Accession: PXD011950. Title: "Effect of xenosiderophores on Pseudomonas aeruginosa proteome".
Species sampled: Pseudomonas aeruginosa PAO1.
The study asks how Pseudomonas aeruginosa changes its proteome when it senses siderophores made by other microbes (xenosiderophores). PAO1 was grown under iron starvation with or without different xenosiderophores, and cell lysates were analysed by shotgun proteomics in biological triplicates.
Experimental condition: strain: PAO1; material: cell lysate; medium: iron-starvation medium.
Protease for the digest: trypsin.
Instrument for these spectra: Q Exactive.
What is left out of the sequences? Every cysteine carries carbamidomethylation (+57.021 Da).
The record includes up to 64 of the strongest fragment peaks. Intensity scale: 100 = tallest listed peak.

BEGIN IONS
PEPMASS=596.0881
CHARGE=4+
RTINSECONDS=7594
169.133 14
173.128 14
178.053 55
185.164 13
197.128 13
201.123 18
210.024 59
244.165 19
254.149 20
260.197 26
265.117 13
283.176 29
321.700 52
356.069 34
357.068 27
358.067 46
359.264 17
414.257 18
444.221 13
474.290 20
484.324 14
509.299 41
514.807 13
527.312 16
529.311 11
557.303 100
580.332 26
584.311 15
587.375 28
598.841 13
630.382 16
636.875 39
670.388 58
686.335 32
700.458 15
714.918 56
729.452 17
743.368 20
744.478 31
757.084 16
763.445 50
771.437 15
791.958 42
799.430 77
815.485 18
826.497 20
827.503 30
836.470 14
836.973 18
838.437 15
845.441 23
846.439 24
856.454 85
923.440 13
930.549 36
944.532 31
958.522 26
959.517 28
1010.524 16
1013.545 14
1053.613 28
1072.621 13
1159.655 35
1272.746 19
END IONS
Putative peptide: IGRTEIEGPGVLSKEDIIDVLK
Assignment confidence: 99%
Modifications: none
Formula: C105H181N27O35
Monoisotopic mass: 2380.3213 Da
Matched intensity: 51%
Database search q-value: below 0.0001
Organism: Pseudomonas aeruginosa
Interpreted peaks:
- 173.128: int(LS-CO)
- 201.123: int(LS)
- 254.149: int(PGV)
- 260.197: y2
- 359.264: y3
- 444.221: int(GRTE)
- 474.290: y4
- 509.299: y14+++
- 529.311: a5
- 557.303: b5
- 580.332: y10++
- 587.375: y5
- 636.875: y11++
- 670.388: b6
- 700.458: y6
- 714.918: y13++
- 763.445: y14++
- 771.437: a7
- 791.958: y15++
- 799.430: b7
- 815.485: y7
- 838.437: b8-H2O
- 856.454: b8
- 944.532: y8
- 1010.524: b10
- 1072.621: y9
- 1159.655: y10
- 1272.746: y11